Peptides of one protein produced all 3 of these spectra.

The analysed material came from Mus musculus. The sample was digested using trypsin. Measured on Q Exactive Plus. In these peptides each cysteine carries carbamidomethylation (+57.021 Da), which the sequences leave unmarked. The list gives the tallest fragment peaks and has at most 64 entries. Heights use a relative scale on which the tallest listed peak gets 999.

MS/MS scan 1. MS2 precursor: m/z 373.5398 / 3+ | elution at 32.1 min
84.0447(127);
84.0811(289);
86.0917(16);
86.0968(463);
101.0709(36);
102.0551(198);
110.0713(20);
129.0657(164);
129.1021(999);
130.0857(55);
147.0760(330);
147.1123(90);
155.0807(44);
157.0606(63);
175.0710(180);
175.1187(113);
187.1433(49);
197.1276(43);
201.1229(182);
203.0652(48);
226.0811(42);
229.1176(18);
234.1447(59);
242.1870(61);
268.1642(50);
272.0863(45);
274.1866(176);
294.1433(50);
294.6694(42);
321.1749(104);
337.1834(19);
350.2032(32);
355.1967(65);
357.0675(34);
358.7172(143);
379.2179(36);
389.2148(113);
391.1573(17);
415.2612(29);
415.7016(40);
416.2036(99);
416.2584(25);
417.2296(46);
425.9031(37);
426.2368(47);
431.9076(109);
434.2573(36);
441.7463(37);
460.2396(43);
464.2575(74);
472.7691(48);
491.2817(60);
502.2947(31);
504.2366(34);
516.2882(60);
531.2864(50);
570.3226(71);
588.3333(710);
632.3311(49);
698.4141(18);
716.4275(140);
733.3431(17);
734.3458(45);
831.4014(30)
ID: SSDIKPGLSSK
Est. probability: 99%
Other candidates: none
Interpreted peaks:
- 129.10: y1-H2O
- 588.33: y6
- 86.10: immonium L/I
- 147.08: a2
- 84.08: immonium K-NH3
- 201.12: int. LS
- 175.07: b2
- 358.72: y7++
- 716.43: y7
- 321.17: y3
- 147.11: y1
- 464.26: y9-NH3++
- 570.32: y6-H2O
- 355.20: int. PGLS
- 157.06: b2-H2O
- 242.19: int. IK
- 516.29: y10++
- 491.28: y5
- 234.14: y2
- 130.09: y1-NH3
- 268.16: int. PGL
- 203.07: int. SD
- 472.77: y9++
- 417.23: y4-NH3
- 272.09: b3-H2O
- 155.08: int. PG
- 294.67: y6++
- 434.26: y4
- 350.20: y7-NH3++
- 415.26: y8++
- 698.41: y7-H2O
- 229.12: int. DI

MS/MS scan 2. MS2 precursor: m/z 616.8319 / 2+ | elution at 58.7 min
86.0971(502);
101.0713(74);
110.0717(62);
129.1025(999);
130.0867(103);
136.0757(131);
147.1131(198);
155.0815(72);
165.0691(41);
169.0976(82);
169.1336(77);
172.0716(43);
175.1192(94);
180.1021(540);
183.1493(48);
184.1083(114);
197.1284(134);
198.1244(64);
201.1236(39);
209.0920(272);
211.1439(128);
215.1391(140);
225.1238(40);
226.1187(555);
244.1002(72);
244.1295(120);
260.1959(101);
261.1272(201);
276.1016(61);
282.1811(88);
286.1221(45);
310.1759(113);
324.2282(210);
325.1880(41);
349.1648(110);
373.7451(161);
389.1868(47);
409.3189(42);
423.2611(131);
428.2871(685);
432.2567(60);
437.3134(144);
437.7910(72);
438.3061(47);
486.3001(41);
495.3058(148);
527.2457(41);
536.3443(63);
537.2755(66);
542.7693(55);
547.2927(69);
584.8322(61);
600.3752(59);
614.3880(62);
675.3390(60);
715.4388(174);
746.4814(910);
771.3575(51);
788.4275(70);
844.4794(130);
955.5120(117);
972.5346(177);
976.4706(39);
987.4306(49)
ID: IM[+15.9949]QETSVPALK
Est. probability: 99%
Other candidates: none
Interpreted peaks:
- 129.10: y1-H2O
- 428.29: y4
- 86.10: immonium L/I
- 261.13: b2
- 147.11: y1
- 972.53: y9
- 715.44: y7
- 197.13: b2-CH4SO
- 844.48: y8
- 955.51: y9-NH3
- 130.09: y1-NH3
- 260.20: y2
- 282.18: int. PAL
- 101.07: immonium Q
- 614.39: y6
- 584.83: prec-CH4SO++
- 389.19: b3
- 325.19: b3-CH4SO

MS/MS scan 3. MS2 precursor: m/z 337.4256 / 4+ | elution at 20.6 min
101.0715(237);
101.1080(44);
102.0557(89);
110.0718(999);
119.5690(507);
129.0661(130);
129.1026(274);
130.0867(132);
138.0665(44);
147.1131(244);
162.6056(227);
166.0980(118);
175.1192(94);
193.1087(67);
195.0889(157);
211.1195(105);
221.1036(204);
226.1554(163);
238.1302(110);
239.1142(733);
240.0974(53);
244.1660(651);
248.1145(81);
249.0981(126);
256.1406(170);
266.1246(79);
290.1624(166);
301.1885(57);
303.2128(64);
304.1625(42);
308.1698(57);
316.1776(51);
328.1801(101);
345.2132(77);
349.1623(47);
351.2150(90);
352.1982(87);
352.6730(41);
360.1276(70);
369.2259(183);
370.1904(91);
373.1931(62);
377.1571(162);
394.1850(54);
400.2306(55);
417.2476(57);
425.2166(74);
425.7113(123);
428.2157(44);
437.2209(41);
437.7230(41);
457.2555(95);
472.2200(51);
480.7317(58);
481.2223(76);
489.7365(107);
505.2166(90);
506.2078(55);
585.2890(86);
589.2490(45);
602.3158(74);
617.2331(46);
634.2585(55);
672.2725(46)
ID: HTLQQHQETPK
Est. probability: 99%
Other candidates: none
Interpreted peaks:
- 110.07: immonium H
- 239.11: b2
- 244.17: y2
- 129.10: y1-H2O
- 147.11: y1
- 101.07: immonium Q
- 221.10: b2-H2O
- 226.16: y2-H2O
- 130.09: y1-NH3
- 425.71: y7-NH3++
- 238.13: int. QH-CO
- 489.74: y8-NH3++
- 211.12: a2
- 370.19: y6++
- 102.06: immonium E
- 352.20: b3
- 585.29: y5-NH3
- 266.12: int. QH
- 345.21: y3
- 602.32: y5
- 425.22: y7-H2O++
- 373.19: b6++
- 394.19: int. QQH
- 101.11: immonium K
- 428.22: b7-H2O++
- 437.22: b7++
- 437.72: b7++ iso1

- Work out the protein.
  FMR1-interacting protein NUFIP2 (Nufip2, Q5F2E7).

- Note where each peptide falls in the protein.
  HTLQQHQETPK (80-90), IMQETSVPALK (245-255), SSDIKPGLSSK (303-313).

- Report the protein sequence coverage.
  33 out of 692 residues (5%).